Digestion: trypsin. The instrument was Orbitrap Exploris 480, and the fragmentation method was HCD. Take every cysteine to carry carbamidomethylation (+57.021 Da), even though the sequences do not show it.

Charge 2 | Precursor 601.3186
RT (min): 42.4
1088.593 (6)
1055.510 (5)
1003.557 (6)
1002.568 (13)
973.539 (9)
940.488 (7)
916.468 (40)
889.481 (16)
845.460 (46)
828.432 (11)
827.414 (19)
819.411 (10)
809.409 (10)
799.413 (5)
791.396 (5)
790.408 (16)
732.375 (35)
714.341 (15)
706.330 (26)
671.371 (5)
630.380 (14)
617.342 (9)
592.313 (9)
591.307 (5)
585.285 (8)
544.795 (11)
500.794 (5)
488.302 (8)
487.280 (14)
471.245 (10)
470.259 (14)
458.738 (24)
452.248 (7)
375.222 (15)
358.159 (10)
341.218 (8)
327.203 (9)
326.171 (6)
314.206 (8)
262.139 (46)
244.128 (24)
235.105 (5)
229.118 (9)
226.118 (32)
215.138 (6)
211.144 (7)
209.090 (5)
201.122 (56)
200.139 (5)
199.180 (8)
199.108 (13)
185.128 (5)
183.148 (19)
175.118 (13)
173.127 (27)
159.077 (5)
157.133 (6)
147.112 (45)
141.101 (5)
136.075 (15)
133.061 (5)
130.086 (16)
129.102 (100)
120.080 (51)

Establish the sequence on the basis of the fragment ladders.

In neutral form, the 2+ precursor at m/z 601.3186 has a mass of 1200.623 Da.

From the C-terminus, the y series, with water plus one proton (19.018) as its origin:
y1 147.112: +128.094 = K
y2 262.139: +115.027 = D
y3 375.222: +113.083 = L/I
y4 488.302: +113.080 = L/I
y5 617.342: +129.040 = E
y6 732.375: +115.033 = D
y7 845.460: +113.085 = L/I
y8 973.539: +128.079 = K
MH+ minus the last y ion: 228.09 = a mass that would fit M + P, or N + N

Stepping through the b ions from the N-terminus, beginning from a proton (1.007):
b(n) 470.259: +469.252 = an open gap
b(n) 585.285: +115.026 = D
b(n) 714.341: +129.056 = E
b(n) 827.414: +113.073 = L/I
b(n) 940.488: +113.074 = L/I
b(n) 1055.510: +115.022 = D
Last b ion to MH+ minus water: 128.11 = K

These singly charged ions give only part of the sequence: {228.09}KLDELLDK. Read L as L or I.

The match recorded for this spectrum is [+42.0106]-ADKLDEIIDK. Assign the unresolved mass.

[+42.0106]-AD weighs 228.075, for the gap of 228.09.
Its calculated mass is 1200.624 Da, and the precursor gives 1200.623.

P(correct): 0.99
Assignments:
ion	m/z
y1+	147.112
y2+	262.139
y3+	375.222
y4+	488.302
y5+	617.342
y6+	732.375
y7+	845.460
y8+	973.539
y8++	487.280
y9+	1088.593
y9++	544.795
b4+	470.259
b5+	585.285
b6+	714.341
b7+	827.414
b8+	940.488
b9+	1055.510
y1-H2O+	129.102
y1-NH3+	130.086
y2-H2O+	244.128
y7-NH3+	828.432
b4-H2O+	452.248
b7-H2O+	809.409
a7+	799.413
precursor-H2O++	592.313
internal-LDE	358.159
internal-LDEI	471.245